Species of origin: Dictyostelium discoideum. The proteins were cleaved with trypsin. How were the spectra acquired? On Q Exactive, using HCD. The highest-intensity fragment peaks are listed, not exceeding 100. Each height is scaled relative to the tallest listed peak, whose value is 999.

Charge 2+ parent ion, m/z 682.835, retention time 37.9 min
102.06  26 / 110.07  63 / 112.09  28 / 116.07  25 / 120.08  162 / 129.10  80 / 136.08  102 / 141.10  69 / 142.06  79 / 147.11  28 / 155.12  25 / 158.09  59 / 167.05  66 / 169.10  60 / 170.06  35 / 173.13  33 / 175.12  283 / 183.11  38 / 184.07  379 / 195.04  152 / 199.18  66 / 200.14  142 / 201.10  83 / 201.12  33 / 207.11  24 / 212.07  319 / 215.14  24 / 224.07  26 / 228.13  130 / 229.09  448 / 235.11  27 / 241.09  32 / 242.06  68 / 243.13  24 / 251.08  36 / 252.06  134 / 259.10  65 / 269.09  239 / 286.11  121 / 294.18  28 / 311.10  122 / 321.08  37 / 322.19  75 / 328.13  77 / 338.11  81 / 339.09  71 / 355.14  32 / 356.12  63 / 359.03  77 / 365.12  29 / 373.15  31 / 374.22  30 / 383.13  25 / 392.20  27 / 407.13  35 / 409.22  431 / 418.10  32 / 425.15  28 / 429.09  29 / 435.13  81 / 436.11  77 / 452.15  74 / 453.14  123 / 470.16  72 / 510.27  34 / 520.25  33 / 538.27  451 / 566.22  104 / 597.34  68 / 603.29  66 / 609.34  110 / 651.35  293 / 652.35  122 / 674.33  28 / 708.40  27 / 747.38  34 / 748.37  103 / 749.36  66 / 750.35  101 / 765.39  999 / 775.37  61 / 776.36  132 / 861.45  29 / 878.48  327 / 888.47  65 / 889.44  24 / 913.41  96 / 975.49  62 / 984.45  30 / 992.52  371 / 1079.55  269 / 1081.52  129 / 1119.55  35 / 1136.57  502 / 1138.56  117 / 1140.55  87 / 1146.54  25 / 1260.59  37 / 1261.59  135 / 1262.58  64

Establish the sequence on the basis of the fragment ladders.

Converting the precursor at m/z 682.835 (2+) to neutral mass gives 1363.655 Da.

y series, reading in from the C-terminus, initial value water plus a proton (19.018):
y1 175.12: +156.10 = R
y2 322.19: +147.07 = F
y3 409.22: +87.03 = S
y4 538.27: +129.05 = E
y5 651.35: +113.08 = L/I
y6 765.39: +114.04 = N
y7 878.48: +113.09 = L/I
y8 992.52: +114.04 = N
y9 1079.55: +87.03 = S
y10 1136.57: +57.02 = G
Remainder from the last y ion to MH+: 228.09 = possibly D + L/I, or E + V, or M + P, or N + N

b-ion series, N-terminus onward, starting at 1.007 (a proton):
b2 229.09: +228.08 = possibly M + P, or N + N
b3 286.11: +57.02 = G
b4 373.15: +87.04 = S

Together the steps give {228.08}GSNLNLESFR, with each open stretch written as its mass. Read L as L or I.

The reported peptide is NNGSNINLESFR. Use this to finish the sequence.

Gap 228.08 -> NN (228.086)
Peptide mass: 1363.648 Da (calculated).

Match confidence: 99%
Peak identities: 765.39 y6 | 1136.57 y10 | 538.27 y4 | 229.09 b2 | 409.22 y3 | 992.52 y8 | 878.48 y7 | 212.07 b2-NH3 | 651.35 y5 | 175.12 y1 | 1079.55 y9 | 269.09 b3-NH3 | 120.08 immonium F | 200.14 internal NI-CO | 228.13 internal NI | 286.11 b3 | 748.37 y6-NH3 | 201.10 a2 | 322.19 y2 | 470.16 b5-NH3 | 259.10 internal NGS | 356.12 b4-NH3 | 975.49 y8-NH3 | 158.09 y1-NH3 | 1119.55 y10-NH3 | 747.38 y6-H2O | 520.25 y4-H2O | 355.14 b4-H2O | 241.09 internal NGS-H2O | 373.15 b4 | 861.45 y7-NH3 | 112.09 immonium R-NH3 | 392.20 y3-NH3 | 235.11 internal SF | 102.06 immonium E | 215.14 internal LE-CO | 243.13 internal LE | 207.11 internal SF-CO